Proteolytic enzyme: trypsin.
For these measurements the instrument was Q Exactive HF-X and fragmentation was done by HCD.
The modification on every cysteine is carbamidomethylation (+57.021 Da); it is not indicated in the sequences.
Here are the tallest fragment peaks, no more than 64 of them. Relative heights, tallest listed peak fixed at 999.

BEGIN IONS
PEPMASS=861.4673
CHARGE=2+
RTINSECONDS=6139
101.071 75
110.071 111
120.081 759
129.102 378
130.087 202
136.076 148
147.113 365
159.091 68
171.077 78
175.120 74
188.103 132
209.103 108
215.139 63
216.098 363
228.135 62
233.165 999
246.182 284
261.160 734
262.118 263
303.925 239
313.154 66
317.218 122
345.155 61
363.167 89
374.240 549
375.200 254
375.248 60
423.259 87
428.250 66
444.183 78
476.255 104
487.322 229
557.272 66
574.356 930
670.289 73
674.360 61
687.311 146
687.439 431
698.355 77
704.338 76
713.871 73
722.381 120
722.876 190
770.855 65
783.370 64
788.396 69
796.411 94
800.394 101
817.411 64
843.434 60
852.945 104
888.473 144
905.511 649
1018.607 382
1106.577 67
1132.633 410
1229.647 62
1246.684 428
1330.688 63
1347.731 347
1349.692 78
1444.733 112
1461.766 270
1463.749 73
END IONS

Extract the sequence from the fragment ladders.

Precursor at m/z 861.4673 and 2+, hence neutral mass 1720.920 Da.

y series (read from the C-terminus; start 19.018, water plus a proton):
y1 147.113: +128.095 = K
y2 246.182: +99.069 = V
y3 317.218: +71.036 = A
y4 374.240: +57.022 = G
y5 487.322: +113.082 = L/I
y6 574.356: +87.034 = S
y7 687.439: +113.083 = L/I
y? 905.511: +218.072 = a gap (could be A + M(+15.99), or M + S, in either order)
y? 1018.607: +113.096 = L/I
y? 1132.633: +114.026 = N
y? 1246.684: +114.051 = N
y? 1347.731: +101.047 = T
y? 1461.766: +114.035 = N
What is left from the last y ion to MH+: 260.16 = a gap (could be F + L/I, in either order)

Beginning at a proton (1.007), read the b ions from the N-terminus:
b2 261.160: +260.153 = a gap (could be F + L/I, in either order)
b3 375.200: +114.040 = N
b4 476.255: +101.055 = T
b6 704.338: +228.083 = a gap (could be M + P, or N + N, in either order)
b7 817.411: +113.073 = L/I

Together the steps give <260.153>NTNNL<218.072>LSLGAVK, with each open stretch written as its mass. Each L may be isoleucine.

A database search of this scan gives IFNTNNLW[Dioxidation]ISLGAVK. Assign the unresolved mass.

Gap 260.153 -> IF (260.152)
Gap 218.072 -> W[Dioxidation] (218.069)
Its calculated mass is 1720.915 Da, and the precursor gives 1720.920.

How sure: 90%
Fragment ions: a2 233.165 | y6 574.356 | immonium F 120.081 | b2 261.160 | y8 905.511 | y4 374.240 | y7 687.439 | y11 1246.684 | y10 1132.633 | y9 1018.607 | y1-H2O 129.102 | y1 147.113 | internal-NT 216.098 | y12 1347.731 | y2 246.182 | y13 1461.766 | internal-FN 262.118 | b3 375.200 | y5 487.322 | y1-NH3 130.087 | y13-NH3^2 722.876 | b6-NH3 687.311 | y8-NH3 888.473 | internal-NT-CO 188.103 | y3 317.218 | y13-H2O^2 722.381 | y13-NH3 1444.733 | prec-NH3^2 852.945 | b4 476.255 | b7-NH3 800.394 | y14-NH3^2 796.411 | internal-FNT 363.167 | internal-NTNN 444.183 | b6 704.338 | immonium W 159.091 | b7 817.411 | b11-H2O 1330.688 | y11-NH3 1229.647 | internal-NL 228.135 | internal-FNT-H2O 345.155 | y12^2 674.360